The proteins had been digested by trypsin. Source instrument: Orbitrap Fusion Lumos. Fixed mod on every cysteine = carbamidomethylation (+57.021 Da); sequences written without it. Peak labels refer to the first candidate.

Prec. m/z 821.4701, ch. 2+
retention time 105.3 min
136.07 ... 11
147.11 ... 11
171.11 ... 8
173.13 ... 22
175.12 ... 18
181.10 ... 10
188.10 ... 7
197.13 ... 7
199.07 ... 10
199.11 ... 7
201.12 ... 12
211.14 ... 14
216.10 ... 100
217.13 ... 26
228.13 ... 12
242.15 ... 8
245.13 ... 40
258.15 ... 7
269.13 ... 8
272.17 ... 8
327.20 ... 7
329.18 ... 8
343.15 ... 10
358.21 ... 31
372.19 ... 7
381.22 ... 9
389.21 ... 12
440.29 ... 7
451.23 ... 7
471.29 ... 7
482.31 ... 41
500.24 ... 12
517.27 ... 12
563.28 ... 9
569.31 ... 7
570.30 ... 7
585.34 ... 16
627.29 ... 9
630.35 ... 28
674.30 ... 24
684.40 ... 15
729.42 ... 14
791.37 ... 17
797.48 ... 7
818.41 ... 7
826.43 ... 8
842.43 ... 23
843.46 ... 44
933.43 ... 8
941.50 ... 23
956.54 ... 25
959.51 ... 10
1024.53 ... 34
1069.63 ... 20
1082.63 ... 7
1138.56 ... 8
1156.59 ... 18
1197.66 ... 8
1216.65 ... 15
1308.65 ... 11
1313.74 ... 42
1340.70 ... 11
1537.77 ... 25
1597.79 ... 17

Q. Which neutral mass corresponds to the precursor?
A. Evaluating 2 × (m/z − 1.00728) gives 1640.926 Da.

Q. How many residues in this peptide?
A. The peptide is 14 residues long.

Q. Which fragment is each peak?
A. 147.11 is y1, 188.10 is a2, 199.07 is b2-NH3, 216.10 is b2, 258.15 is y2-NH3, 329.18 is b3, 358.21 is internal IPF, 372.19 is y3-NH3, 389.21 is y3, 440.29 is internal LLNV, 471.29 is internal IPFL, 500.24 is y4-NH3, 517.27 is y4, 585.34 is internal PFLLN, 630.35 is y5, 684.40 is internal PFLLNV, 729.42 is y6, 826.43 is y7-NH3, 843.46 is y7, 956.54 is y8, 1069.63 is y9, 1313.74 is y11

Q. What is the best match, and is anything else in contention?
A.
1. TNIPFLLNVLQNQK, confident

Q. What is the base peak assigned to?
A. m/z 216.10 is due to b2, that is, the first 2 residues (TN), charge 1+.